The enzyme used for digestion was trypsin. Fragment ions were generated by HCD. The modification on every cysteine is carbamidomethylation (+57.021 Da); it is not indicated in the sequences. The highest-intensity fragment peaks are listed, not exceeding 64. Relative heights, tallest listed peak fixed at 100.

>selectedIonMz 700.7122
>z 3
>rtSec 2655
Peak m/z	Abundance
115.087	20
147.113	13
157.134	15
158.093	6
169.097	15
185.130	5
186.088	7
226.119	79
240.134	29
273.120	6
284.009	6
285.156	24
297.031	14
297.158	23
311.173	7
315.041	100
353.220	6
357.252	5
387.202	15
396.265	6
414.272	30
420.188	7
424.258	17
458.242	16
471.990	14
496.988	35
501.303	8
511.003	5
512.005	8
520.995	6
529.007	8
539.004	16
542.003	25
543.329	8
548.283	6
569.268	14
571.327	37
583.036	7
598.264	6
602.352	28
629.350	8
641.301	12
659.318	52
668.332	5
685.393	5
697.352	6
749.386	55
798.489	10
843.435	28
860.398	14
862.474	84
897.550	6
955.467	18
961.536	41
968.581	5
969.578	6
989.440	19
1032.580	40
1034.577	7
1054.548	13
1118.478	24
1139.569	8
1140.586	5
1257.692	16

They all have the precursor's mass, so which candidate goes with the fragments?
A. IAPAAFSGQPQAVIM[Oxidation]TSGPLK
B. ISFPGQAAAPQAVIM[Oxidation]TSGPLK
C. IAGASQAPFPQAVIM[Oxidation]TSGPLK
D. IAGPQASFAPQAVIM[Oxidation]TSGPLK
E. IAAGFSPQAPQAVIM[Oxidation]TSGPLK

A. Matched b and y ions: 16 for A, 13 for B, 14 for C, 14 for D and 14 for E.

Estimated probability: 99%
Fragment annotation: 147.113 y1+, 357.252 y3+, 414.272 y4+, 501.303 y5+, 602.352 y6+, 749.386 y7+, 862.474 y8+, 961.536 y9+, 1032.580 y10+, 1257.692 y12+, 629.350 y12++, 185.130 b2+, 353.220 b4+, 424.258 b5+, 571.327 b6+, 843.435 b9+, 396.265 y4-H2O+, 685.393 y7-CH4SO+, 968.581 y10-CH4SO+, 157.134 a2+, 543.329 a6+, 240.134 internal APA, 273.120 internal SGQ, 297.158 internal PQA, 311.173 internal APAA, 387.202 internal PAAF, 420.188 internal FSGQ, 969.578 y10-CH4SO+ isotope